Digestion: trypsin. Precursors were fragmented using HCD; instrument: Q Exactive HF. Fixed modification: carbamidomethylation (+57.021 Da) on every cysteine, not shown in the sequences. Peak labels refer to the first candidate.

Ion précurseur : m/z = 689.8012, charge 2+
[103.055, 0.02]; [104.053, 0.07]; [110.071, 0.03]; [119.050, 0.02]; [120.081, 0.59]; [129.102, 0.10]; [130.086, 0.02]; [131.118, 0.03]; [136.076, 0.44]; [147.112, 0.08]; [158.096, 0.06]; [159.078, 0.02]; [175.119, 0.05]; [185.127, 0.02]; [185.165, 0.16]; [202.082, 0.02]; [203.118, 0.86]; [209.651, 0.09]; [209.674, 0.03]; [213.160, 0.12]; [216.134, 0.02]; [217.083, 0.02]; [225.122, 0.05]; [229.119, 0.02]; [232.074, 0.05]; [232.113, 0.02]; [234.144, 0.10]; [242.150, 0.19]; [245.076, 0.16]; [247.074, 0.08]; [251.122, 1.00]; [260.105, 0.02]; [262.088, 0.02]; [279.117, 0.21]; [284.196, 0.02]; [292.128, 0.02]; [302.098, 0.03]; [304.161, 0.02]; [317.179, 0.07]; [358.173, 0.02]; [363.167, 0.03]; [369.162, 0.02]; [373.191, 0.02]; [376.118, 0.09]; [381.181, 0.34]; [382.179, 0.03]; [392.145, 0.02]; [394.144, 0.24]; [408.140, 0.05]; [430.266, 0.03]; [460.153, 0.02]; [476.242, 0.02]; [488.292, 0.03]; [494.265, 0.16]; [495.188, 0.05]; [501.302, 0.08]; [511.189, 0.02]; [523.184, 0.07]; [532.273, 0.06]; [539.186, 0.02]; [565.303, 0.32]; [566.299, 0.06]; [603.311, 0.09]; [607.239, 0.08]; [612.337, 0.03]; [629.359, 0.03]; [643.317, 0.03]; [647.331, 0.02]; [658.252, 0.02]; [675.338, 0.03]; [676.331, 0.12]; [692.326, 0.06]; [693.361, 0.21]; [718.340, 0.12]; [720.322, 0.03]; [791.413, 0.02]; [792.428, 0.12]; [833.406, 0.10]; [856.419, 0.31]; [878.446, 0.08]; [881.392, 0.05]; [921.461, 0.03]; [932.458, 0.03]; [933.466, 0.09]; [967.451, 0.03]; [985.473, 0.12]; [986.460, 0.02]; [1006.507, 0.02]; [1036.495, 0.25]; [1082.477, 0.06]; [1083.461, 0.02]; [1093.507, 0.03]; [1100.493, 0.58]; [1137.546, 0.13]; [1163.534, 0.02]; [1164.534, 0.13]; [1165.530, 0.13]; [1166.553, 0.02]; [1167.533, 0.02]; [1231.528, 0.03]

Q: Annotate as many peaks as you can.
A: imm. M (104.053), imm. F (120.081), y1-18 (129.102), y1-17 (130.086), imm. Y (136.076), y1 (147.112), internal AI (185.127), y2-18 (216.134), internal DE-28 (217.083), y2 (234.144), internal DE (245.076), internal MD (247.074), a2 (251.122), b2 (279.117), internal YQ (292.128), y3-64 (317.179), y3-18 (363.167), internal MDE (376.118), y3 (381.181), b3 (394.144), internal DEY (408.140), y4-64 (430.266), y4 (494.265), a4 (495.188), y5-64 (501.302), b4 (523.184), y5 (565.303), y6-64 (629.359), y6-18 (675.338), y6-17 (676.331), y6 (693.361), y7-64 (792.428), y7 (856.419), y8-18 (967.451), y8 (985.473), y9-64 (1036.495), y9-18 (1082.477), y9-17 (1083.461), y9 (1100.493), y10-64 (1167.533), y10 (1231.528)

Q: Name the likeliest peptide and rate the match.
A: FMDEYQAIM(ox)SK (prob. 99%)

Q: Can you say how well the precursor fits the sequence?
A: -4.8 ppm, based on a calculated m/z of 689.8045.

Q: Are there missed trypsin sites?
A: The peptide contains none.

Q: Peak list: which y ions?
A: y1, y2, y3, y4, y5, y6, y7, y8, y9 and y10.